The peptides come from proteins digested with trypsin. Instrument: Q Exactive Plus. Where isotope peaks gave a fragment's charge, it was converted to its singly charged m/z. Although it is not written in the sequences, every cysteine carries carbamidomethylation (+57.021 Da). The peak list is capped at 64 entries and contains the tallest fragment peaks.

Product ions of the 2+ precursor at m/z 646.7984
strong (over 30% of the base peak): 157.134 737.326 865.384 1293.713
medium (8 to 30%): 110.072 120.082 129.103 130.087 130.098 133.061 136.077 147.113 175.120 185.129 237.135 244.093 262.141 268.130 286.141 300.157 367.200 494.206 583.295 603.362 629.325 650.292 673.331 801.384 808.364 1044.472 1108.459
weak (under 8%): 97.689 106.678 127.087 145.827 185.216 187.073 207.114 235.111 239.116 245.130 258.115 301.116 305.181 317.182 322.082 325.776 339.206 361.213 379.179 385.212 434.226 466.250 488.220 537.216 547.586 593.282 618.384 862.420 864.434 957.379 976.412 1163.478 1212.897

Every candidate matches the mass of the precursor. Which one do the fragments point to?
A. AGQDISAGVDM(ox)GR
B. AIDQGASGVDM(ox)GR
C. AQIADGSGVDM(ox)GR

Candidate B: AIDQGASGVDM(ox)GR.

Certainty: 0.99
Identified fragments: y9 = 865.38, a2 = 157.13, y7 = 737.33, y9-CH4SO = 801.38, b2 = 185.13, y7-CH4SO = 673.33, y1 = 175.12, y11 = 1108.46, y11-CH4SO = 1044.47, y6 = 650.29, b3 = 300.16, y4 = 494.21, y8 = 808.36, y3 = 379.18, internal DQG = 301.12, y10-NH3 = 976.41, y5 = 593.28, y10-H2O^2 = 488.22